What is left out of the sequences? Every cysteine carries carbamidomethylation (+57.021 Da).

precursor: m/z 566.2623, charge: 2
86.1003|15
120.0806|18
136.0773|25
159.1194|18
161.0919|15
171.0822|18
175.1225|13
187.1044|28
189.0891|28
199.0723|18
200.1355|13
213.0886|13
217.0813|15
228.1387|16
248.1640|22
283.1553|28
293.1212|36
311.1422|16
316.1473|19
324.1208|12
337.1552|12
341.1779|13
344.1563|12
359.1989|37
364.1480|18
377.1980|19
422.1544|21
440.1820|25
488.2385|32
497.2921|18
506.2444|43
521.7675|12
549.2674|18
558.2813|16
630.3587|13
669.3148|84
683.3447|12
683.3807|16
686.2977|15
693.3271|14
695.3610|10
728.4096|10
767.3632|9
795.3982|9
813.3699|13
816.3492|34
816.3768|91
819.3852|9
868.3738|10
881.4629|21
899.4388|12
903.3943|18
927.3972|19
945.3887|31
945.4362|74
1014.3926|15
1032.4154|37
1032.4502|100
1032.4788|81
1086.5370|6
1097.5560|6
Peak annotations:
ion	m/z
imm. F	120.0806
imm. Y	136.0773
b2	187.1044
internal-SE-H2O	199.0723
internal-SE	217.0813
y2	248.1640
b3	316.1473
y3-H2O	359.1989
internal-SEF	364.1480
y3	377.1980
internal-YEE	422.1544
internal-EFY	440.1820
y4-H2O	488.2385
y4	506.2444
y5	669.3148
y6	816.3768
y7-H2O	927.3972
y7	945.4362
y8	1032.4502
Possible peptides: {"VSEFYEETK": "99%"}
Molecular formula: C51H74N10O19 | Calculated monoisotopic mass: 1130.5132 Da | Error: -2.8 ppm | Matched intensity: 49% | Bond coverage: 7 of 8 | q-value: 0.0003 | Species: Homo sapiens | Observed mass: 1130.510 Da

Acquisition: The biological source of the sample is Homo sapiens. Deep one-shot shotgun proteome profiling of a human induced pluripotent stem cell line using a two-meter monolithic silica C18 capillary column without prefractionation. Measurements were done in triplicate to build a customized protein database; there are no experimental groups. The sample: strain: induced pluripotent stem cell line 606A1, passage 46; material: cell lysate. Enzyme used for proteolysis: trypsin. Instrument = TripleTOF 5600.